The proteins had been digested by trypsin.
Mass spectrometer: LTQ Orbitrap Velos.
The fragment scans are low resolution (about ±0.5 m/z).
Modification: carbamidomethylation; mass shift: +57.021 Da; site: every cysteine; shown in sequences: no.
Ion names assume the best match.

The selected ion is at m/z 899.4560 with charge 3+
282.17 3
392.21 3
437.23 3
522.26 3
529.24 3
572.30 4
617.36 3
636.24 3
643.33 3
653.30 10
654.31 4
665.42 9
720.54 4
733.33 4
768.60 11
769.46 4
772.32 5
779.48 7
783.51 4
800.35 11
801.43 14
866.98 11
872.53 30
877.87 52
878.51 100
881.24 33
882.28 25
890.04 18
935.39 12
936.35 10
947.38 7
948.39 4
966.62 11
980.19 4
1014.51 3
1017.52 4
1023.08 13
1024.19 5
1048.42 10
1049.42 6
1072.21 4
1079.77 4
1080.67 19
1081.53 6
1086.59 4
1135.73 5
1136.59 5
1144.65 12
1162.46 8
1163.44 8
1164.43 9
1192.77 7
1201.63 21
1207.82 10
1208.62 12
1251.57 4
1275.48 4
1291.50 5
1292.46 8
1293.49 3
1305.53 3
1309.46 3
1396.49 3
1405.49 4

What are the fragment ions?
  282.17 y2 +TR(+6.02)
  572.30 y9++
  665.42 y11++ +GE
  779.48 y13++ +VE
  966.62 y16++ +EK(+4.03)L
  1023.08 y17++ +I
  1080.67 y18++ +D
  1144.65 y19++ +Q
  1201.63 y20++ +N
  801.43 y20+++
  1275.48 y21++ +F
  1086.59 b18++
  636.24 y5-H2O
  392.21 b3-NH3
  768.60 b13-H2O++

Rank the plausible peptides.
1. M(+15.99)FNQDIEK(+4.03)LVEGEEVVR(+6.02)ENETR(+6.02) (0.99)

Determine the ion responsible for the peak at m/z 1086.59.
m/z 1086.59 is assigned as b18++, that is, the first 18 residues (MFNQDIEKLVEGEEVVRE), charge 2+.

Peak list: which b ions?
b18.